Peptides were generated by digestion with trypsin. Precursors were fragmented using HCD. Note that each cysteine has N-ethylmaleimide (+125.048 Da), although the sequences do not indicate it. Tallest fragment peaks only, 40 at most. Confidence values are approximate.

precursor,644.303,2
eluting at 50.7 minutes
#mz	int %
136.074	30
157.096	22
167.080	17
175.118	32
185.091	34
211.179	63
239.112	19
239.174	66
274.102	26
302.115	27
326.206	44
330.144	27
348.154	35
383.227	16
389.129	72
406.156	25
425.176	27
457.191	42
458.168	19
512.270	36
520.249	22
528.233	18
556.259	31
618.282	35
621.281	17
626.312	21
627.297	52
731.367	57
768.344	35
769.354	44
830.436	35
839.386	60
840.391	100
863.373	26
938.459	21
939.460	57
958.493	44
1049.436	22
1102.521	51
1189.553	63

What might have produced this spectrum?
TCQVLDAAADR
Estimated confidence: 99%

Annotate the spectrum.
175.118 -> y1, 302.115 -> a2, 458.168 -> b3, 618.282 -> y6, 731.367 -> y7, 830.436 -> y8, 958.493 -> y9

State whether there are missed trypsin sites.
Missed cleavages: none.